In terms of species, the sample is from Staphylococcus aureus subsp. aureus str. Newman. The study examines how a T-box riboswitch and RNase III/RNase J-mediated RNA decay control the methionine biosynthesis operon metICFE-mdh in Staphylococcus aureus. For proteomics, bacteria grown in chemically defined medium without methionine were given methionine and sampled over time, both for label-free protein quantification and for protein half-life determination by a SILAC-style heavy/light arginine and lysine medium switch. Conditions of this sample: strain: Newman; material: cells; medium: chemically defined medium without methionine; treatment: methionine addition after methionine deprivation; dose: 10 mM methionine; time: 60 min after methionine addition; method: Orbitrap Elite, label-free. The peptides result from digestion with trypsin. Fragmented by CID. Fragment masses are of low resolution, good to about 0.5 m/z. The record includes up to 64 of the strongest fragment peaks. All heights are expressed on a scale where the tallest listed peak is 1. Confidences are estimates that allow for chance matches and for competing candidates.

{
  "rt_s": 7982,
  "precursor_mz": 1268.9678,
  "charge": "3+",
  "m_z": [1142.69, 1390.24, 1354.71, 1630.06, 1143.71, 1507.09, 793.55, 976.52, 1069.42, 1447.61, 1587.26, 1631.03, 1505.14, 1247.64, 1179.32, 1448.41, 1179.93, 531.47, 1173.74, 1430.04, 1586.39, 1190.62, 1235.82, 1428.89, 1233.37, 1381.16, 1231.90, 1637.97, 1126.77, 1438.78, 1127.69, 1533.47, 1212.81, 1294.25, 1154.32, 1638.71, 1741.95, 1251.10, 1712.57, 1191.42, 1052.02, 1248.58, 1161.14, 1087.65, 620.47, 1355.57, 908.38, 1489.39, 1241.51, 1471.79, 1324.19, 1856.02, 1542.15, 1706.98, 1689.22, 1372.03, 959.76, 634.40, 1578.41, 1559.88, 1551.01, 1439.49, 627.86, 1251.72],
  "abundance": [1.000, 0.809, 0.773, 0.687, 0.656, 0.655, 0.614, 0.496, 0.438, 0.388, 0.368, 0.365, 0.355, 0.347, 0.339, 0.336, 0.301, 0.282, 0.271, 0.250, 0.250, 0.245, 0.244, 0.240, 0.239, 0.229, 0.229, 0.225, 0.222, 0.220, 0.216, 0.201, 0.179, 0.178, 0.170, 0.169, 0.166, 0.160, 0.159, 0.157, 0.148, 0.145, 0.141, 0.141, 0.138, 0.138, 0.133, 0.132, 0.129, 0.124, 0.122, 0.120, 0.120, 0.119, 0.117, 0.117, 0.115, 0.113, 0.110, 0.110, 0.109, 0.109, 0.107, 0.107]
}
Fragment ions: 531.47: y5; 793.55: y7 +FD; 908.38: y8 +D; 1142.69: y10 +PH; 1428.89: y13 +GTK; 1542.15: y14 +L; 1689.22: y15 +F; 1069.42: y19^2; 1126.77: y20^2 +D; 1190.62: y21^2 +K; 1247.64: y22^2 +L; 1447.61: y26^2; 1505.14: y27^2 +D; 1586.39: y28^2 +Y; 1630.06: y29^2 +S; 1179.32: y31^3 +NY; 634.40: b6; 1507.09: b27^2; 1637.97: b29^2 +FD; 1372.03: b25-H2O^2 or y12; 1381.16: b25^2 or y25-H2O^2; 1143.71: y10 13C; 1430.04: y13 13C
Putative IDs:
- LGVNYSYDDATLLKDADYVFLGTKPHDFDALATR | almost certain
Mods: none
Calculated mass: 3803.8683 Da
Precursor mass error: +3.5 ppm
Source protein: Pyrroline-5-carboxylate reductase (proC, Q99TZ0)
Protein positions: 48-81
Measured neutral mass: 3803.882 Da